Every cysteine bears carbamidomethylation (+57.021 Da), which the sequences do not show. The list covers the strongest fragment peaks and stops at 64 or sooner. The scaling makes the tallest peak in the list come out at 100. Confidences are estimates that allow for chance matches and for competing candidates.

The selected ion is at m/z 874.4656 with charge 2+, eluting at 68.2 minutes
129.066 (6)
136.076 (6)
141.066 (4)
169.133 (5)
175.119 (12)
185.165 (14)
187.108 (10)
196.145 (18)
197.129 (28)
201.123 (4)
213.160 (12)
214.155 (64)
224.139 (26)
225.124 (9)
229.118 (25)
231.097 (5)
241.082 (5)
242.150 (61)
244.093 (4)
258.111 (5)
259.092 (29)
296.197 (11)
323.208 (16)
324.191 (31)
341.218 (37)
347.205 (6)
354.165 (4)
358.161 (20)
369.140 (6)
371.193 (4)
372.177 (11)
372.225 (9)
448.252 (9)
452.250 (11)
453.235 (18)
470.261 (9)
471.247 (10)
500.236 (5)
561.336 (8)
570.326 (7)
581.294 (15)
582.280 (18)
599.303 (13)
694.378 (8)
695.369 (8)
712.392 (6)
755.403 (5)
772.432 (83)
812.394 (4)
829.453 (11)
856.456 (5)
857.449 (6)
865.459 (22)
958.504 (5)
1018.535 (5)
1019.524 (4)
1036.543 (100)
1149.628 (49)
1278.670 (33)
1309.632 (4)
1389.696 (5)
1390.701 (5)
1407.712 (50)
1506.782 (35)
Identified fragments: y9 (1036.543), y7 (772.432), a2 (214.155), b2 (242.150), y12 (1407.712), y10 (1149.628), b3 (341.218), y13 (1506.782), y11 (1278.670), b3-NH3 (324.191), int(EE) (259.092), b2-H2O (224.139), int(VE) (229.118), prec-H2O^2 (865.459), int(VEE) (358.161), b4-NH3 (453.235), b5-NH3 (582.280), b3-H2O (323.208), b5-H2O (581.294), int(LV-CO) (185.165), b5 (599.303), y1 (175.119), int(LV) (213.160), b4-H2O (452.250), int(EEL) (372.177), int(LVEE) (471.247), y4 (448.252), b4 (470.261), b2-NH3 (225.124), y5 (561.336), b6-H2O (694.378), y3 (347.205), Y immonium (136.076), b7-H2O (857.449), b6 (712.392), y8-NH3 (856.456), y7-NH3 (755.403), int(EE-H2O) (241.082), y9-H2O (1018.535), y12-H2O+i (1390.701), y12-H2O (1389.696), int(EE-CO) (231.097), y9-NH3 (1019.524), int(VE-CO) (201.123), int(EEL-H2O) (354.165)
Suggested sequence: QLVEELYTPNLTATR
Estimated probability: 99%
Modifications: none
Cleavages seen: 10 of 14
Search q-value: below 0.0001
Protein: Iron-containing redox enzyme family protein (MXAN_3534, Q1D6J5)
Order not fixed by the main ion series: Q1-L2, Y7-T8, P9-N10, A13-T14

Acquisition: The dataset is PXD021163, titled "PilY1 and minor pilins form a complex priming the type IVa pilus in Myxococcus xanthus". The origin of the sample is Myxococcus xanthus DK 1622. The sample: strain: DK1622 derivative. The enzyme used for digestion was trypsin. The experiment used Q Exactive as its mass spectrometer.